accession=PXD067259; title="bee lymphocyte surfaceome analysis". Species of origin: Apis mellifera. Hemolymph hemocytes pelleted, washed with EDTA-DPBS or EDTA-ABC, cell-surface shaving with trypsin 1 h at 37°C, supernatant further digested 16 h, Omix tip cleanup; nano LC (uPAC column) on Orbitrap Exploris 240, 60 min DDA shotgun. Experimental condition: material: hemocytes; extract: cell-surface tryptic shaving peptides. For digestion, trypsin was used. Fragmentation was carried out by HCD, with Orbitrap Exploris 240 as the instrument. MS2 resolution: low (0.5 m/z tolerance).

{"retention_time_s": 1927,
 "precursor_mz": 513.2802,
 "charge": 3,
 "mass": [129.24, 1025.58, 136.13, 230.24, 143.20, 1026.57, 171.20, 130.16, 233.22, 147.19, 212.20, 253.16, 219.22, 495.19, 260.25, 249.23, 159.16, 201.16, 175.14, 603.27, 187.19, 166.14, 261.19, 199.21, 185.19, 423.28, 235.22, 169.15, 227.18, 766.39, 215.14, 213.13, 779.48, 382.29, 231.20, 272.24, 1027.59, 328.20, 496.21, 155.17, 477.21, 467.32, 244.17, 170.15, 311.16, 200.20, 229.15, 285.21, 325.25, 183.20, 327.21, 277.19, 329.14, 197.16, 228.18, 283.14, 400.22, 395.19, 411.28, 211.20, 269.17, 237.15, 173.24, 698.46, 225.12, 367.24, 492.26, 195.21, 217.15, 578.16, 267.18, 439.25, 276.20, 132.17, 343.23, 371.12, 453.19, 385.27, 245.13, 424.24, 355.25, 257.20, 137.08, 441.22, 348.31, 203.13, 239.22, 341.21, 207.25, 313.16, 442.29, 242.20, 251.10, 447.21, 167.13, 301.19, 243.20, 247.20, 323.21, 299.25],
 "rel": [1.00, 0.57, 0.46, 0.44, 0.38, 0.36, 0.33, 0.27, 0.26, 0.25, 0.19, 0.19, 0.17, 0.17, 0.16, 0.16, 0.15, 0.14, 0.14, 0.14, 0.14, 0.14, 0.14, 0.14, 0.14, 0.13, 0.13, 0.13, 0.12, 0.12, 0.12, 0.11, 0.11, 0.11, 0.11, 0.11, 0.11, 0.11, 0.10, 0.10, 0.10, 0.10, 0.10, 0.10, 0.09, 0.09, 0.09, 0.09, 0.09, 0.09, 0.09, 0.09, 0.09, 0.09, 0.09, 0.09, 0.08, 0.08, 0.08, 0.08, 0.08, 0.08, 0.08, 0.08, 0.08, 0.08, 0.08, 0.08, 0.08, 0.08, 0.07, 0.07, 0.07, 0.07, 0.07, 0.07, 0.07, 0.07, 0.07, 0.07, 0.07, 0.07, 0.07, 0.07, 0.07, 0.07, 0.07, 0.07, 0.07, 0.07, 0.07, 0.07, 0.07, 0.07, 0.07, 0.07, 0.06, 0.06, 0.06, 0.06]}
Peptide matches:
* LGITKPDDFQYLK	99%
Mods: none
Formula: C72H112N16O21
Intensity explained: 32%
Organism: Apis mellifera
Order not fixed by the main ion series: L1-G2, I3-T4, P6-D8, F9-Q10
Fragment ions:
147.19  y1
260.25  y2
423.28  y3
212.20  y3++
698.46  y5
1025.58  y8
171.20  b2
385.27  b4
129.24  y1-H2O
242.20  y2-H2O
367.24  b4-H2O
143.20  a2
136.13  Y immonium
1026.57  y8 isotope